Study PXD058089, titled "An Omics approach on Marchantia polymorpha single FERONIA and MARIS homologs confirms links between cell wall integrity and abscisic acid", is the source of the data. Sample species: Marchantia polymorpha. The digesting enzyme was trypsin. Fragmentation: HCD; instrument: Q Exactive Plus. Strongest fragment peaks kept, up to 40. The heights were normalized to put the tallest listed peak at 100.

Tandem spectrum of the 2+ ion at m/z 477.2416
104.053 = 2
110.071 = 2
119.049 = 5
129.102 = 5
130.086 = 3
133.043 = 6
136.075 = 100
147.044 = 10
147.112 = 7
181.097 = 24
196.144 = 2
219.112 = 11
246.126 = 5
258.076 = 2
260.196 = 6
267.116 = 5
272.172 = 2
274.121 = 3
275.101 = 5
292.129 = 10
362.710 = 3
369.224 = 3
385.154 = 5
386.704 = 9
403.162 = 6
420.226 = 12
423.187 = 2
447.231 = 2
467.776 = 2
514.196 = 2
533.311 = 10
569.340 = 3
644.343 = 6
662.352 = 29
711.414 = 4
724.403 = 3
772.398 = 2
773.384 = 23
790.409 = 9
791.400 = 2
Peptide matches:
1. YQELC(cam)LK [high, 99%]
Molecular formula: C42H68N10O13S
Matched intensity: 73%
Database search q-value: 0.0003
From protein: PCI domain-containing protein (AXG93_3472s1100, A0A176WPN3)
Residues: 268-274
Organism: Marchantia polymorpha
Measured neutral mass: 952.469 Da
Fragment annotation: 129.10 [y1-H2O] | 130.09 [y1-NH3] | 133.04 [imm(C(cam))] | 136.08 [imm(Y)] | 147.11 [y1] | 246.13 [int(LC(cam)-CO)] | 260.20 [y2] | 274.12 [int(LC(cam))] | 275.10 [b2-NH3] | 292.13 [b2] | 386.70 [y6-H2O(2+)] | 403.16 [b3-H2O] | 420.23 [y3] | 533.31 [y4] | 644.34 [y5-H2O] | 662.35 [y5] | 772.40 [y6-H2O] | 773.38 [y6-NH3] | 790.41 [y6]